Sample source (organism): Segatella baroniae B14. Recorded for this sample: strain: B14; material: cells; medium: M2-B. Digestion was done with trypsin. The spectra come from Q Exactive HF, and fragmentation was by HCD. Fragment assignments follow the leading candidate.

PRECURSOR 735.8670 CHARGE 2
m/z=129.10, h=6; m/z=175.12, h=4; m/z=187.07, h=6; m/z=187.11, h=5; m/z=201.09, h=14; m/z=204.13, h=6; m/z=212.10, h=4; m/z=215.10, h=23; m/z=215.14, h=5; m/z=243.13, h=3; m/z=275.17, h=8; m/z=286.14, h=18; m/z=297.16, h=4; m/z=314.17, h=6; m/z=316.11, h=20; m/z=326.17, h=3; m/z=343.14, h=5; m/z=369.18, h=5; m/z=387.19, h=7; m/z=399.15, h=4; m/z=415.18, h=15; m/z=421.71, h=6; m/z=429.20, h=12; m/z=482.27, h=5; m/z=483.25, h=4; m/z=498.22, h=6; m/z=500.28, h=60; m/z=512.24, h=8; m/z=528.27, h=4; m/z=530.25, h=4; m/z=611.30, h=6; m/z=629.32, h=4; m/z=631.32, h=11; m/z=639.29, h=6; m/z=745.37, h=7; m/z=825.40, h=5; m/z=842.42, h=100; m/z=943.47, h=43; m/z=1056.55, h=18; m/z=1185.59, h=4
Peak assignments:
129.10: y1-H2O
187.07: internal DA
187.11: a2
201.09: internal AE
204.13: y2
212.10: internal PN
215.10: b2
215.14: internal LT
243.13: internal EL
275.17: y3
286.14: b3
297.16: internal PQA
314.17: internal AEL
316.11: internal DAE
343.14: internal PNM
387.19: a4
415.18: b4
421.71: y8^2+
429.20: internal DAEL
500.28: y5
528.27: b5
611.30: b6-H2O
629.32: b6
631.32: y6
639.29: internal PNMPQA
745.37: y7
825.40: y8-NH3
842.42: y8
943.47: y9
1056.55: y10
1185.59: y11
ID: VDAELTPNMPQAGK (very strong)
Formula: C62H103N17O22S; Monoisotopic mass: 1469.7184 Da; Error: +0.7 ppm; Matched intensity: 91%; Bond coverage: 10 of 13; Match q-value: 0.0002; Protein: Peptidase, M16 family (PBR_0432, D8DUF2); Protein positions: 497-510; Protein's organism: Segatella baroniae; Order not fixed by the main ion series: V1-D2, P10-Q11, G13-K14